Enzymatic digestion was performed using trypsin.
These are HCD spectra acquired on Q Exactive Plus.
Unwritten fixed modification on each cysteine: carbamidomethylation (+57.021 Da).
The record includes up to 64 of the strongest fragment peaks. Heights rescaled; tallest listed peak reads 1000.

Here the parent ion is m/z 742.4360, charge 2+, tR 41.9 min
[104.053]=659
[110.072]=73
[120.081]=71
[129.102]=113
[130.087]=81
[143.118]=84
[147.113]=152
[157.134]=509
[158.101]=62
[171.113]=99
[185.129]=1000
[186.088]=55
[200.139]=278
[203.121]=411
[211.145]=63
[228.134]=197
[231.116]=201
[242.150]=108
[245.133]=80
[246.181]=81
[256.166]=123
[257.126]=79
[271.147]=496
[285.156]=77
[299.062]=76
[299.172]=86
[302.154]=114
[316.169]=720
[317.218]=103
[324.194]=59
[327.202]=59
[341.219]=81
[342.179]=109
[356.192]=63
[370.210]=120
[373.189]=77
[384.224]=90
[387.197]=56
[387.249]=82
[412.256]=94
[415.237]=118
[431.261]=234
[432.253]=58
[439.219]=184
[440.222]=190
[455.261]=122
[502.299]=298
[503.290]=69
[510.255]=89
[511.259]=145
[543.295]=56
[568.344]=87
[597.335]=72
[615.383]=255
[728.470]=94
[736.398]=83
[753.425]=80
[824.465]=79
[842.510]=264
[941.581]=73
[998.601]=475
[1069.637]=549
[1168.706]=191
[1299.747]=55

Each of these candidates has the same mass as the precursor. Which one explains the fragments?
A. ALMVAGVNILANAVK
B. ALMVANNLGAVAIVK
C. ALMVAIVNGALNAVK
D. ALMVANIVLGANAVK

Final answer: A, ALMVAGVNILANAVK. Matched b and y ions per candidate: 17 for A, 9 for B, 12 for C and 12 for D.

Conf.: near certain
Assignments:
* 104.053 = imm M
* 129.102 = y1-H2O
* 130.087 = y1-NH3
* 143.118 = int. VA-CO
* 147.113 = y1
* 157.134 = a2
* 171.113 = int. VA
* 185.129 = b2
* 186.088 = int. AN
* 200.139 = int. NI-CO
* 203.121 = int. MV-CO
* 228.134 = int. NI
* 231.116 = int. MV
* 245.133 = int. LM
* 246.181 = y2
* 257.126 = int. ANA
* 285.156 = int. NAV
* 299.172 = int. LAN
* 302.154 = int. MVA
* 316.169 = b3
* 317.218 = y3
* 327.202 = int. VNI
* 341.219 = int. NIL
* 342.179 = int. AGVN
* 356.192 = int. ANAV
* 370.210 = int. LANA
* 384.224 = int. GVNI
* 412.256 = int. NILA
* 415.237 = b4
* 431.261 = y4
* 502.299 = y5
* 543.295 = b6
* 615.383 = y6
* 728.470 = y7
* 842.510 = y8
* 941.581 = y9
* 998.601 = y10
* 1069.637 = y11
* 1168.706 = y12
* 1299.747 = y13